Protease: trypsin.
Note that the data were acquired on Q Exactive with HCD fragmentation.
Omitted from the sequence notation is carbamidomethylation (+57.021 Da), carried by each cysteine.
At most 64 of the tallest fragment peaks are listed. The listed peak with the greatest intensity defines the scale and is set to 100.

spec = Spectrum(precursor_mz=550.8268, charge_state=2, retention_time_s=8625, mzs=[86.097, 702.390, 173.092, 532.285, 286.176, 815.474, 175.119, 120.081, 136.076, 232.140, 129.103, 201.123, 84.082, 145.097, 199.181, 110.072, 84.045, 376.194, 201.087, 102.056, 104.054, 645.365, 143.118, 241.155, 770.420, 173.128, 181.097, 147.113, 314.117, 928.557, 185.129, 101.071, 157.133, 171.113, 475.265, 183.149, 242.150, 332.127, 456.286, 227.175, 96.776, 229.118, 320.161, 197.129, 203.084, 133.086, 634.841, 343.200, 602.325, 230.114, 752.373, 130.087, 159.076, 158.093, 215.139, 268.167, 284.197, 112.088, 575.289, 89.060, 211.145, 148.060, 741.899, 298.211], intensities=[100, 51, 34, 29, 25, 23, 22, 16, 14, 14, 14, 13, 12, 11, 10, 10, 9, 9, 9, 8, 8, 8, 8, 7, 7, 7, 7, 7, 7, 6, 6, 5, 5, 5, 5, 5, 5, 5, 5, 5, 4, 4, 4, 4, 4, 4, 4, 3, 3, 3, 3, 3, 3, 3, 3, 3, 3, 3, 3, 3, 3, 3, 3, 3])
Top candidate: TALLGIGVGSGR (secure, 99%)
PTMs: none
Chemical formula: C47H85N15O15
Monoisotopic mass: 1099.6350 Da
Precursor mass error: +3.7 ppm
Matched intensity: 62%
Backbone bonds with an ion: 9 of 11
Observed mass: 1099.639 Da
Residues whose order the peaks leave open: T1-A2, G9-S10
Ions assigned: imm. L/I 86.097, imm. R-NH3 112.088, internal LG-CO 143.118, a2 145.097, internal AL-CO 157.133, y1-NH3 158.093, internal LG 171.113, b2 173.092, y1 175.119, internal AL 185.129, internal LL-CO 199.181, internal LL 227.175, y2 232.140, b3-H2O 268.167, internal LLG 284.197, b3 286.176, internal ALL 298.211, y4 376.194, b5 456.286, y5 475.265, y6 532.285, y7 645.365, y8 702.390, y9 815.474, y10 928.557